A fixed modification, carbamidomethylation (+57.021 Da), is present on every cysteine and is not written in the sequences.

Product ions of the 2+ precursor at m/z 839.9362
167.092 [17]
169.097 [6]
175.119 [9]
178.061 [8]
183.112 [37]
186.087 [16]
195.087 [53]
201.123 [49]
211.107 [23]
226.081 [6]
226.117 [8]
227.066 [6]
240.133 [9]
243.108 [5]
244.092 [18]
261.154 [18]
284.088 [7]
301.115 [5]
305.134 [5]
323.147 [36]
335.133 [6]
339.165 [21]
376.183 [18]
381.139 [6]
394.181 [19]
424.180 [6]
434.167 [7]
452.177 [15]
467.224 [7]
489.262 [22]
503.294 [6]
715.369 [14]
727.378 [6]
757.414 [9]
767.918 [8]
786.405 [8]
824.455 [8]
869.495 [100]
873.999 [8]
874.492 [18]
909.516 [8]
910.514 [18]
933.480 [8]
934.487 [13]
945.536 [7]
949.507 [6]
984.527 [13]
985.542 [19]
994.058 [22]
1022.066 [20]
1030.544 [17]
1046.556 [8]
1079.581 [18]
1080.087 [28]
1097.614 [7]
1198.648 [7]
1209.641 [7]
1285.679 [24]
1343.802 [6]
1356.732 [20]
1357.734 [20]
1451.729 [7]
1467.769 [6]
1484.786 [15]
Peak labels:
ion	m/z
y(1) +R	175.119
y(3) +WQ	489.262
y(7)	869.495
y(8) +D	984.527
y(9) +L	1097.614
y(10) +T	1198.648
y(11) +S	1285.679
y(12) +A	1356.732
y(13) +Q	1484.786
b(2) +GH	195.087
b(3) +Q	323.147
b(4) +A	394.181
y(9)-18	1079.581
y(13)-17	1467.769
b(3)-18	305.134
b(7)-18^2	339.165
a(2)	167.092
y(12)+i	1357.734
First choice: GHQASTLDPLGLWQR
Est. probability: 0.99
Other possibilities: none close
Modified residues: none
Elemental formula: C74H115N23O22
Cleavages seen: 9 of 14
Protein: 2-oxoglutarate dehydrogenase E1 component (sucA, Q9I3D3)
Protein's organism: Pseudomonas aeruginosa
Observed mass: 1677.858 Da
Residues whose order the peaks leave open: G1-H2, P9-L12, W13-Q14

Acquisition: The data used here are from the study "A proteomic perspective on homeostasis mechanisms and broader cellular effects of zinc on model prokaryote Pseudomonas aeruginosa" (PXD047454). The sample was sourced from Pseudomonas aeruginosa PAO1. Recorded for this sample: material: cells; medium: M9 minimal medium; time: 16 h (mid-log phase). Peptides were produced with trypsin as the protease. Instrument of acquisition: Q Exactive.